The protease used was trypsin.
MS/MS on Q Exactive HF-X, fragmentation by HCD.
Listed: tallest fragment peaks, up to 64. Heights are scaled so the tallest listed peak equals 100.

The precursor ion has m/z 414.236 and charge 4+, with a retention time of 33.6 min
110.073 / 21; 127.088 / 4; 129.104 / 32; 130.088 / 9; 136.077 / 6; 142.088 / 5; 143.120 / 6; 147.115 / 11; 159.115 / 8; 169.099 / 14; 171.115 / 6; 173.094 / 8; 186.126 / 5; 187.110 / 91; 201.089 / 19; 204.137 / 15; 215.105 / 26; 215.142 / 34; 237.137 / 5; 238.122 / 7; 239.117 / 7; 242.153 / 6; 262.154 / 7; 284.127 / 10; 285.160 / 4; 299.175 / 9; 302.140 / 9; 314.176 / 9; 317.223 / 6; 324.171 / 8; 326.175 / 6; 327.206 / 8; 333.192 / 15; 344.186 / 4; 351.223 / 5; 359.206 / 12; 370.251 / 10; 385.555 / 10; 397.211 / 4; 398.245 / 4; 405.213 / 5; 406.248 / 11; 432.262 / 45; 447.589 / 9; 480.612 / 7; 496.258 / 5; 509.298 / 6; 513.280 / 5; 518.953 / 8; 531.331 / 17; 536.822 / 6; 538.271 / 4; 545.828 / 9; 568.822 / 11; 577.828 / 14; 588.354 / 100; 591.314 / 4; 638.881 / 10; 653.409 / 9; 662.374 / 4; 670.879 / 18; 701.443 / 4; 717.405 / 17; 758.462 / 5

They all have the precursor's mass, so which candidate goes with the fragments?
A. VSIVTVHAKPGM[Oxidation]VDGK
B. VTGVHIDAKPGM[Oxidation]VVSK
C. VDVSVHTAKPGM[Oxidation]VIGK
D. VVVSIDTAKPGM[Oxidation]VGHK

C, i.e. VDVSVHTAKPGM[Oxidation]VIGK.

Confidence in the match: 98%
What each peak is: {"110.073": "immonium H", "129.104": "y1-H2O", "130.088": "y1-NH3", "147.115": "y1", "159.115": "y3++", "186.126": "y2-H2O", "187.110": "a2", "204.137": "y2", "215.105": "b2", "284.127": "DVS-H2O internal", "302.140": "DVS internal", "314.176": "b3", "317.223": "y3", "324.171": "SVH internal", "327.206": "y7-CH4SO++", "359.206": "y7++", "385.555": "y11+++", "398.245": "TAKP internal", "405.213": "b8++", "447.589": "y13+++", "480.612": "y14+++", "509.298": "y10++", "518.953": "y15+++", "545.828": "y11-CH4SO++", "568.822": "y11-H2O++", "577.828": "y11++", "638.881": "y13-CH4SO++", "653.409": "y7-CH4SO", "670.879": "y13++", "717.405": "y7"}